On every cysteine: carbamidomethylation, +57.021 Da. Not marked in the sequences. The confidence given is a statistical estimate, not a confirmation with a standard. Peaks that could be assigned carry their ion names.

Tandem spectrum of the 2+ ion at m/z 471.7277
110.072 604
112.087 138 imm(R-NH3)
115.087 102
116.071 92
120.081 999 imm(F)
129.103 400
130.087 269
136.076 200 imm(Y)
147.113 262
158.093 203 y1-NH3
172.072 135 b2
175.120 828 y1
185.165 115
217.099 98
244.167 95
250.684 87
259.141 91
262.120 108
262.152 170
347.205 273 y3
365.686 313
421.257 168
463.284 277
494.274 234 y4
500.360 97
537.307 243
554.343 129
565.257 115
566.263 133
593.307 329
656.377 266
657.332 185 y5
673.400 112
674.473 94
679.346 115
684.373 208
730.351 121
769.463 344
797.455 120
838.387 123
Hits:
1. NGNYFTAR	99%
Mods: none
Formula: C41H59N13O13
Precursor mass error: +5.6 ppm
Matched intensity: 36%
Cleavages seen: 5 of 7
Source protein: Woronin sorting complex protein (wsc, U9W802)
Protein's organism: Neurospora crassa
Order taken from the database: N1-G2, T6-A7

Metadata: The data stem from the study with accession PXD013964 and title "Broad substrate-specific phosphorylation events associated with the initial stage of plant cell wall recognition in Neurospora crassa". Organism: Neurospora crassa. The sample: strain: FGSC 2489; genotype: wild type; medium: Vogel's salts, pre-grown on 2% sucrose; treatment: cellobiose; dose: 0.5%; time: 2 minute. For digestion, trypsin was used. Run on Q Exactive.